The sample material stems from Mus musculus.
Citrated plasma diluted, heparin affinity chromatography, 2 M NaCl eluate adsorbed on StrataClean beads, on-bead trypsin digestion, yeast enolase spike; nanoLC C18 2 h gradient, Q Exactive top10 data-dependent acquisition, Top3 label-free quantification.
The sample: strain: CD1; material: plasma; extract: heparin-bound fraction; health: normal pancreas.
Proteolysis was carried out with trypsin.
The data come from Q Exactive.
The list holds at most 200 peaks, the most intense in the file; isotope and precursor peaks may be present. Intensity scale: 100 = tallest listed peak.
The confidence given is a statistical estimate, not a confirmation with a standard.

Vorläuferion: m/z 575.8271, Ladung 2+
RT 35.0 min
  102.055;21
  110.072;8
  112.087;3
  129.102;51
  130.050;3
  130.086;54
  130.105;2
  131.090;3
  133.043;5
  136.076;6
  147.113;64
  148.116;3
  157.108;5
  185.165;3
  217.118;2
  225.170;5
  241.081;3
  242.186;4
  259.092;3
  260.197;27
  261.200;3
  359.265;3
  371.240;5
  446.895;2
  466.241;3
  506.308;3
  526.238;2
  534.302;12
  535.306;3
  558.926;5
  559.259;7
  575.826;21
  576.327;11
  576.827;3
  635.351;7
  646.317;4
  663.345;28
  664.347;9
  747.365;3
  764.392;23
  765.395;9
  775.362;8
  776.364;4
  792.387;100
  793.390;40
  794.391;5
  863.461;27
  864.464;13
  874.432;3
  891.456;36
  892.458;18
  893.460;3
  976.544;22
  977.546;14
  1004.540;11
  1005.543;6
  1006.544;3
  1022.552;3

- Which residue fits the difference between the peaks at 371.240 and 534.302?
  Difference 163.062, in line with tyrosine (Y) (residue mass 163.063).

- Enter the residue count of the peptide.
  Its length is 9 residues.

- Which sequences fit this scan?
  RLTYEEVLK (0.99)

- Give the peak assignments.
    102.06 immonium E
  112.09 immonium R-NH3
  129.10 y1-H2O
  130.09 y1-NH3
  130.11 y1-H2O iso1
  131.09 y1-NH3 iso1
  136.08 immonium Y
  147.11 y1
  148.12 y1 iso1
  241.08 int EE-H2O
  242.19 y2-H2O
  259.09 int EE
  260.20 y2
  261.20 y2 iso1
  359.27 y3
  371.24 b3
  506.31 a4
  534.30 b4
  535.31 b4 iso1
  575.83 precursor 2+
  576.33 precursor 2+ iso1
  576.83 precursor 2+ iso2
  635.35 a5
  646.32 b5-NH3
  663.35 b5
  664.35 b5 iso1
  764.39 a6
  765.40 a6 iso1
  775.36 b6-NH3
  776.36 b6-NH3 iso1
  792.39 b6
  793.39 b6 iso1
  794.39 b6 iso2
  863.46 a7
  864.46 a7 iso1
  874.43 b7-NH3
  891.46 b7
  892.46 b7 iso1
  893.46 b7 iso2
  976.54 a8
  977.55 a8 iso1
  1004.54 b8
  1005.54 b8 iso1
  1006.54 b8 iso2

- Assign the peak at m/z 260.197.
  The ion observed at m/z 260.197 is y2. It represents the last 2 residues (LK), charge 1+.

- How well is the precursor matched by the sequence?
  m/z (calc) = 575.8270; error = +0.2 ppm.

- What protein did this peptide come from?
  Inter-alpha-trypsin inhibitor heavy chain H1 (Itih1, Q61702), residues 158 to 166.

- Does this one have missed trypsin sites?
  Cleavage did not occur after R1; the total is 1.